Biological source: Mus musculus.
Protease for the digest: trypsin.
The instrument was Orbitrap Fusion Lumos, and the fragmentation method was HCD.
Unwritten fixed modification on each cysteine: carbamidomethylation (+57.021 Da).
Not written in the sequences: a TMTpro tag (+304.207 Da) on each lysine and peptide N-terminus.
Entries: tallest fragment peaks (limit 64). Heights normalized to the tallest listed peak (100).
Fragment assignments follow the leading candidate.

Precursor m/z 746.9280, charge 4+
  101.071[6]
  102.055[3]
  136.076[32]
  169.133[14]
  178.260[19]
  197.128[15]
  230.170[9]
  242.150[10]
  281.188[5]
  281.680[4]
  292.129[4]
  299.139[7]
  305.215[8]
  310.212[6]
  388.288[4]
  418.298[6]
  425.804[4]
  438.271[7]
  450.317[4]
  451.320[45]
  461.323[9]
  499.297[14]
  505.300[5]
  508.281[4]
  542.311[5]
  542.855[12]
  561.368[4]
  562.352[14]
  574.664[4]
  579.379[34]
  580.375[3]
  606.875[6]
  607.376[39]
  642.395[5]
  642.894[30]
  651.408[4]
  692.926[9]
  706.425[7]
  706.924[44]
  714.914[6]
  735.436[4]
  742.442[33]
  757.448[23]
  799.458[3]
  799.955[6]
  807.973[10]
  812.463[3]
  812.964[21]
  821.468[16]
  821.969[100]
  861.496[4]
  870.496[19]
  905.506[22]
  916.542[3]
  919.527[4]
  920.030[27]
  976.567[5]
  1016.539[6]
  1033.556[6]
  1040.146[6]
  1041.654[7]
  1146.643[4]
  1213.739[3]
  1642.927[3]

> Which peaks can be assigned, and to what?
451.320 is y1, 579.379 is y2, 742.442 is y3, 905.506 is y4, 1033.556 is y5, 1146.643 is y6, 418.298 is b1, 425.804 is b2²⁺, 461.323 is b3²⁺, 542.855 is b4²⁺, 1213.739 is b5, 607.376 is b5²⁺, 642.894 is b6²⁺, 706.924 is b7²⁺, 757.448 is b8²⁺, 1642.927 is b9, 821.969 is b9²⁺, 870.496 is b10²⁺, 920.030 is b11²⁺, 976.567 is b12²⁺, 561.368 is y2-H2O, 562.352 is y2-NH3, 281.680 is y2-NH3²⁺, 1016.539 is y5-NH3, 812.964 is b9-H2O²⁺, 861.496 is b10-H2O²⁺, 169.133 is PV-CO internal, 197.128 is PV internal, 242.150 is LQ internal, 292.129 is QY internal, 310.212 is PVL internal, 438.271 is PVLQ internal, 101.071 is imm Q, 102.055 is imm E, 136.076 is imm Y, 305.215 is intact tag

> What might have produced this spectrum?
LKAYEAQTEPVLQYYQK
Posterior probability: 0.99

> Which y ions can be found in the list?
y1, y2, y3, y4, y5 and y6.